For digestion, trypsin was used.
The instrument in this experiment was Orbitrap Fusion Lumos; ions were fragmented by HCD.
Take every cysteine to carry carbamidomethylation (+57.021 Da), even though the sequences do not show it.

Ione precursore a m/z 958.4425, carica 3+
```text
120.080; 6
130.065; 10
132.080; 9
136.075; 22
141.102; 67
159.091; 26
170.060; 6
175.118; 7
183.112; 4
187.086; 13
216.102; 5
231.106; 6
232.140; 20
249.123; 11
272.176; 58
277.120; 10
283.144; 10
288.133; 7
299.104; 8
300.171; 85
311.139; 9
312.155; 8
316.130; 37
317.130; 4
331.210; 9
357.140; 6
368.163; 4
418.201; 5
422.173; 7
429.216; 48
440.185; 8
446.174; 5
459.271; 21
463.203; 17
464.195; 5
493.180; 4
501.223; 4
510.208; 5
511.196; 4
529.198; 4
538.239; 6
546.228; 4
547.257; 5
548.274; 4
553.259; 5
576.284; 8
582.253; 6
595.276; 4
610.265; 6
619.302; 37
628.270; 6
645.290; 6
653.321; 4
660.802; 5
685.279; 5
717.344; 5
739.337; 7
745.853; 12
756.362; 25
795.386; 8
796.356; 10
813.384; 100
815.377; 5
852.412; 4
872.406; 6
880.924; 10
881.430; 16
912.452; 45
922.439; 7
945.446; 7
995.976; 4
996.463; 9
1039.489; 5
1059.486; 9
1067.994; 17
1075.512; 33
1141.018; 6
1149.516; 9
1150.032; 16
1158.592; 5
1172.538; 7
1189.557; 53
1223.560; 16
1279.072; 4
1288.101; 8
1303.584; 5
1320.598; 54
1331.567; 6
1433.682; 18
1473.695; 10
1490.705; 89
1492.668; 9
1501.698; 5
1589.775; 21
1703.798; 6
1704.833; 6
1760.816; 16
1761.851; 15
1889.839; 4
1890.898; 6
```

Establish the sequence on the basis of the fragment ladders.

The uncharged mass of the precursor at m/z 958.4425 (3+) is 2872.306 Da.

For the y series, read from the C-terminus and start from water plus a proton (19.018):
y1 175.118: +156.100 = R
y2 232.140: +57.022 = G
y3 331.210: +99.070 = V
y? 459.271: +128.061 = a gap, perhaps Q, or A + G
y? 619.302: +160.031 = C(+57.02)
y? 756.362: +137.060 = H
y? 813.384: +57.022 = G
y? 912.452: +99.068 = V
y? 1075.512: +163.060 = Y
y? 1189.557: +114.045 = N
y? 1320.598: +131.041 = M
y? 1433.682: +113.084 = L/I
y? 1490.705: +57.023 = G
y? 1589.775: +99.070 = V
y? 1703.798: +114.023 = N
y? 1760.816: +57.018 = G
What is left from the last y ion to MH+: 1112.50 = residues left unassigned

Reading from the N-terminal end, the b series starts at a proton (1.007):
b2 300.171: +299.164 = a gap, perhaps L/I + W
b3 429.216: +129.045 = E
b4 576.284: +147.068 = F
b5 739.337: +163.053 = Y
b6 796.356: +57.019 = G

Between the cleavages of b 796.356 and y 1760.816, by the precursor mass: 317.15 = residues left unassigned

Result: <299.164>EFYG<317.15>GNVGLMNYVGHC<128.061>VGR, incomplete where a mass is shown. I and L are not distinguished.

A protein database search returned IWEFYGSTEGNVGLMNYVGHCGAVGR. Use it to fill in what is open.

299.164 Da is IW, whose residues add up to 299.163.
317.15 Da is STE, whose residues add up to 317.122.
128.061 Da is GA, whose residues add up to 128.059.
The peptide's calculated mass is 2872.306 Da.

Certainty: very high, 99%
Explained peaks:
y8 813.384
y14 1490.705
b2 300.171
a2 272.176
y12 1320.598
y11 1189.557
b3 429.216
y9 912.452
internal-WE 316.130
y6 619.302
y10 1075.512
W immonium 159.091
y7 756.362
Y immonium 136.075
y5 459.271
y15 1589.775
y2 232.140
y13 1433.682
internal-WEF 463.203
y21 2+ 1067.994
y17 2+ isotope 881.430
y17 1760.816
y14 2+ 745.853
internal-EF-CO 249.123
y14-NH3 1473.695
b6 796.356
y17 2+ 880.924
internal-EF 277.120
internal-FY-CO 283.144
y21-NH3 2+ 1059.486
y3 331.210
y22 2+ 1149.516
internal-FY 311.139
y15 2+ 795.386
internal-EFY 440.185
b4 576.284
internal-WE-CO 288.133
y1 175.118
internal-EFY-H2O 422.173
y18 2+ 945.446
b5 739.337
y11-NH3 1172.538
y16 1703.798
F immonium 120.080
y22-NH3 2+ 1141.018
y17-NH3 2+ 872.406
y12-NH3 1303.584
y12 2+ 660.802
y13 2+ 717.344
y20 2+ 1039.489
y11 2+ 595.276
y19 2+ 995.976
internal-FYG 368.163
y24-NH3 2+ 1279.072
y16 2+ 852.412